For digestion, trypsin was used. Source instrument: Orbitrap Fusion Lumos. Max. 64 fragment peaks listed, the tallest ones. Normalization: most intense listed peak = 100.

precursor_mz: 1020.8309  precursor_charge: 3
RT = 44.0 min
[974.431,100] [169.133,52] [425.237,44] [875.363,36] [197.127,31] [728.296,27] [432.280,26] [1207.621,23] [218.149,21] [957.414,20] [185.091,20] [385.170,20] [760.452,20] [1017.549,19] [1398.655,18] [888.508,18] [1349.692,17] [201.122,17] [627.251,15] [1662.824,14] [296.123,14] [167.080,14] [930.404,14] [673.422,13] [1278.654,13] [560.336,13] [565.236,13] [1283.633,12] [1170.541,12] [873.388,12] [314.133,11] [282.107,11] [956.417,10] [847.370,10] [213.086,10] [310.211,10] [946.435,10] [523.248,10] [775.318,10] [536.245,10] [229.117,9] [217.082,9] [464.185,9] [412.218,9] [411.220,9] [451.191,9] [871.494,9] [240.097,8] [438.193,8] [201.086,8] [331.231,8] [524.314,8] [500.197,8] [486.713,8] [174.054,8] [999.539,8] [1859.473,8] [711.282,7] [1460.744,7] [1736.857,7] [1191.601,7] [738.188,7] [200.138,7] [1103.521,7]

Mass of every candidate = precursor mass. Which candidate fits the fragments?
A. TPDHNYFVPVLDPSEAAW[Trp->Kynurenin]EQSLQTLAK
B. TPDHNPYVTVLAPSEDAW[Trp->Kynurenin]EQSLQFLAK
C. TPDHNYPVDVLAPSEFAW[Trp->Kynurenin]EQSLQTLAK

A = TPDHNYFVPVLDPSEAAW[Trp->Kynurenin]EQSLQTLAK. Matched ions (b and y): 22 for A, 5 for B and 14 for C.

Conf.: 90%
Peak identities: y2 = 218.15; y3 = 331.23; y4 = 432.28; y5 = 560.34; y6 = 673.42; y7 = 760.45; y8 = 888.51; y9 = 1017.55; y10 = 1207.62; y11 = 1278.65; y12 = 1349.69; y15 = 1662.82; b3 = 314.13; b4 = 451.19; b5 = 565.24; b6 = 728.30; b7 = 875.36; b8 = 974.43; b9²⁺ = 536.25; b10 = 1170.54; b11 = 1283.63; b12 = 1398.66; y2-H2O = 200.14; y2-NH3 = 201.12; y9-H2O = 999.54; b3-H2O = 296.12; b8-H2O = 956.42; b8-NH3 = 957.41; a7 = 847.37; a8 = 946.44; internal PS-H2O = 167.08; internal VP-CO = 169.13; internal PS = 185.09; internal VP = 197.13; internal EA = 201.09; internal PD = 213.09; internal SE = 217.08; internal LD = 229.12; internal PVL = 310.21; internal PSEA = 385.17; internal PVLD = 425.24; internal PDHN = 464.19; internal PDHNY = 627.25